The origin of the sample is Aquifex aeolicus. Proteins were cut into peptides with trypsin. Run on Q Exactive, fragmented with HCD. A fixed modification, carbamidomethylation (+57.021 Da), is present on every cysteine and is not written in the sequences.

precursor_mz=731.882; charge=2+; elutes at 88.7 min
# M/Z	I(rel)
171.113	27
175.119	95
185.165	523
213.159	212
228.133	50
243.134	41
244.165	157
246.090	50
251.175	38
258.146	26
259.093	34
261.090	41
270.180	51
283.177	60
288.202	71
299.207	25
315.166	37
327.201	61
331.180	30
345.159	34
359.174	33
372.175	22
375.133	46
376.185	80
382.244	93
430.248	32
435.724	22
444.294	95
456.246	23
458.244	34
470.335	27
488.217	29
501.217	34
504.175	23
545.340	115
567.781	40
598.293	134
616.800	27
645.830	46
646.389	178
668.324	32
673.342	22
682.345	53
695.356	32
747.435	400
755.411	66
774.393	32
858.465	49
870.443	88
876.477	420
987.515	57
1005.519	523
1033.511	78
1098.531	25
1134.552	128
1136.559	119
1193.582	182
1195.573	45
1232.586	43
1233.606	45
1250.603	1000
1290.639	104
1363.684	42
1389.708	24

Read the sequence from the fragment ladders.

At charge 2+, a precursor m/z of 731.882 gives a neutral mass of 1461.749 Da.

y series from the C-terminal end, starting value H2O + H+ (19.018):
y1 175.119: +156.101 = R
y2 288.202: +113.083 = L/I
y ion 444.294: +156.092 = possibly R, or G + V (order not shown)
y ion 545.340: +101.046 = T
y ion 646.389: +101.049 = T
y ion 747.435: +101.046 = T
y ion 876.477: +129.042 = E
y ion 1005.519: +129.042 = E
y ion 1136.559: +131.040 = M
y ion 1193.582: +57.023 = G
y ion 1250.603: +57.021 = G
y ion 1363.684: +113.081 = L/I
Delta mass, final y ion to intact peptide (MH+): 99.07 = V

b ladder (N-terminus first), start = proton (1.007):
b2 213.159: +212.152 = possibly L/I + V (order not shown)
b3 270.180: +57.021 = G
b4 327.201: +57.021 = G
b5 458.244: +131.043 = M

That gives VLGGMEETTT(156.092 Da)LR; these steps do not settle the rest. I and L are not distinguished.

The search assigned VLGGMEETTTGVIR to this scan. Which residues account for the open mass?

The gap of 156.092 is GV, calculated 156.090.
The peptide's calculated mass is 1461.750 Da.

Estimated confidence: 99%
Peak assignments: [(1250.603, "y12+"), (185.165, "a2+"), (1005.519, "y9+"), (876.477, "y8+"), (747.435, "y7+"), (213.159, "b2+"), (1193.582, "y11+"), (646.389, "y6+"), (1136.559, "y10+"), (545.340, "y5+"), (175.119, "y1+"), (444.294, "y4+"), (288.202, "y2+"), (327.201, "b4+"), (987.515, "y9-H2O+"), (682.345, "y13++"), (270.180, "b3+"), (246.090, "int GGM"), (228.133, "int LGG"), (858.465, "y8-H2O+"), (375.133, "int GGME"), (1232.586, "y12-H2O+"), (1363.684, "y13+"), (261.090, "int ME"), (458.244, "b5+"), (259.093, "int EE"), (359.174, "int LGGM"), (430.248, "a5+"), (171.113, "int LG"), (616.800, "y12-H2O++"), (258.146, "int TGV"), (299.207, "a4+"), (673.342, "y13-H2O++")]